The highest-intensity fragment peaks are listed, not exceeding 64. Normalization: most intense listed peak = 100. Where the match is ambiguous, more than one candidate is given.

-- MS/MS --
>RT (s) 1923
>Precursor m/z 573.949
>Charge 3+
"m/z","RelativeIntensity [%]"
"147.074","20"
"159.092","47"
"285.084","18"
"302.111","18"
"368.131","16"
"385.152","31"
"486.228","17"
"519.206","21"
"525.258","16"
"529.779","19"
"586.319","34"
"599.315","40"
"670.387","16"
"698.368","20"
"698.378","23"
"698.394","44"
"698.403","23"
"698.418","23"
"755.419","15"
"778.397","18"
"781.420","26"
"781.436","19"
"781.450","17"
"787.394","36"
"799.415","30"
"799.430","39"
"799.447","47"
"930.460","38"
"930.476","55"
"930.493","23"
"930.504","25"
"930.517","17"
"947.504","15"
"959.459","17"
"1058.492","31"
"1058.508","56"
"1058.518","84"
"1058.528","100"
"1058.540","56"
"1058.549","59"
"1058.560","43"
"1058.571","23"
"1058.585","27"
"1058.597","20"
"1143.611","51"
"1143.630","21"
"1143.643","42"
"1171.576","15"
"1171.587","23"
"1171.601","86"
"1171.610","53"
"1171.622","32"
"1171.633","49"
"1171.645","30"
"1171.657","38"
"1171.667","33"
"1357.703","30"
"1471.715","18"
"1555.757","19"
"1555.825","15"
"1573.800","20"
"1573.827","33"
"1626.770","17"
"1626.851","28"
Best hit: VDDRLVTMQIWDTAG
Match confidence: 99%
Mods: none
Calculated monoisotopic mass: 1718.8298 Da
Bonds covered: 9 of 14
Protein match: Ras-related protein Rab-7a (RAB7A, P51149)
Stretches of unproven order: V1-R4, D12-T13, A14-G15
Marked peaks:
  147.074 y2 +AG
  486.228 b4
  599.315 b5 +L
  698.378 b6 +V
  799.430 b7 +T
  930.476 b8 +M
  1058.528 b9 +Q
  529.779 b9++
  1171.610 b10 +I
  586.319 b10++
  1357.703 b11 +W
  1573.800 b13 +DT
  787.394 b13++
  781.420 b7-H2O
  1555.757 b13-H2O
  778.397 b13-H2O++
  1626.770 b14-H2O
  670.387 a6
  1143.611 a10
  159.092 Imm-W

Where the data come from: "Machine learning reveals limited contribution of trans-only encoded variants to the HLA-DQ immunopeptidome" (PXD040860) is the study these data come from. Source species: Homo sapiens. Experimental condition: run type: fraction series; strain: IHW09060; material: HLA-homozygous B lymphoblastoid cells; medium: RPMI with 15% fetal bovine serum and sodium pyruvate; extract: HLA-DQ-bound peptides (SPVL3 antibody affinity eluate); fraction: RP-HPLC fraction 24. There was no protease digestion in this experiment. Instrument: TripleTOF 5600.